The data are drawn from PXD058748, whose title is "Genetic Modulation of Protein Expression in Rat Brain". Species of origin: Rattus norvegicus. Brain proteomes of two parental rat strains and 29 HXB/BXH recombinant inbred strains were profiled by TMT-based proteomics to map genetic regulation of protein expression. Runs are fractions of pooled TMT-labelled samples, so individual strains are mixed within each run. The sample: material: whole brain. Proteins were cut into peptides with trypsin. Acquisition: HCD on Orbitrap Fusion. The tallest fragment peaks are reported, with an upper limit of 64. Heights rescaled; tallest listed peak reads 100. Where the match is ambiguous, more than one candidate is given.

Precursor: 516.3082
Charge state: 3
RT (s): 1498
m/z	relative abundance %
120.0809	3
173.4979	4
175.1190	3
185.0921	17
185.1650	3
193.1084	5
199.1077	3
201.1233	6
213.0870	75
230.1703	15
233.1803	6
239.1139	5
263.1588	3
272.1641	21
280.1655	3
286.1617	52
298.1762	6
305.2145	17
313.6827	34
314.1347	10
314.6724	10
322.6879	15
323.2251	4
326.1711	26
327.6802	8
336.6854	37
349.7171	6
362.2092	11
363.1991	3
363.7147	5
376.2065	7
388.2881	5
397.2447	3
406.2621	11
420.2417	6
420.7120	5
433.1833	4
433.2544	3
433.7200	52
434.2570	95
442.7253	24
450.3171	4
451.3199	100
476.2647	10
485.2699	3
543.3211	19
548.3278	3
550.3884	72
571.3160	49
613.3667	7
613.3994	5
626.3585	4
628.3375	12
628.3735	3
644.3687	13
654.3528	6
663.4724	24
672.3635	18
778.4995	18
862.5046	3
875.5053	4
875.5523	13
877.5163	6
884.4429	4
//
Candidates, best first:
  [+304.2071]-EHTPDIVK[+304.2071], very high, 99%
Chemical formula: C57[13C]14H117N13[15N]4O20
Calculated mass: 1545.9012 Da
Backbone bonds with an ion: 7 of 7
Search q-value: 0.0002
Order taken from the database: none
Fragment ions: 185.0921: int(PD-CO), 199.1077: int(TP), 213.0870: int(PD), 239.1139: int(HT), 286.1617: b2^2, 305.2145: cleaved tag, 314.1347: int(TPD), 326.1711: int(PDI), 327.6802: b3-H2O^2, 336.6854: b3^2, 376.2065: b4-H2O^2, 406.2621: a1, 433.7200: b5-H2O^2, 434.2570: b1, 442.7253: b5^2, 451.3199: y1, 543.3211: a2, 548.3278: y7-H2O^2, 550.3884: y2, 571.3160: b2, 644.3687: a3, 654.3528: b3-H2O, 663.4724: y3, 672.3635: b3, 778.4995: y4, 875.5523: y5, 884.4429: b5